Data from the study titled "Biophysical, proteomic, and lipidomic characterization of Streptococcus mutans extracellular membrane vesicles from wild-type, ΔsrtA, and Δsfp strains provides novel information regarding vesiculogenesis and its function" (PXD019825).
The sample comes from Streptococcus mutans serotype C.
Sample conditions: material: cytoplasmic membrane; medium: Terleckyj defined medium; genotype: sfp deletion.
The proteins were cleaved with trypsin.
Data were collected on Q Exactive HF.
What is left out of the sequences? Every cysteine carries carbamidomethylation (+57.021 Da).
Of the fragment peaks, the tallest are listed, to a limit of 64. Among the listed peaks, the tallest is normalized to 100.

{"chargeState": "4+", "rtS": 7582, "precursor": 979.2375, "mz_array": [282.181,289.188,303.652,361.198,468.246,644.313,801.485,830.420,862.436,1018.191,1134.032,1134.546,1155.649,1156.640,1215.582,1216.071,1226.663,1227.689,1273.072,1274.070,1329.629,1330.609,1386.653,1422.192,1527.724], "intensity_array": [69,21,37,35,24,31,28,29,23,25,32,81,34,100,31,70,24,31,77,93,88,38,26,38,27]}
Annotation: 282.181 = internal API | 801.485 = y8 | 862.436 = b8 | 1018.191 = y28+++ | 1134.032 = y21++ | 1215.582 = y22++ | 1273.072 = y23++ | 1329.629 = y24++
Call: SLAQYLDAPIAIIDYAQDDDSSREEGYIIGEVAGKK (prob. 60%)
Measured neutral mass: 3912.921 Da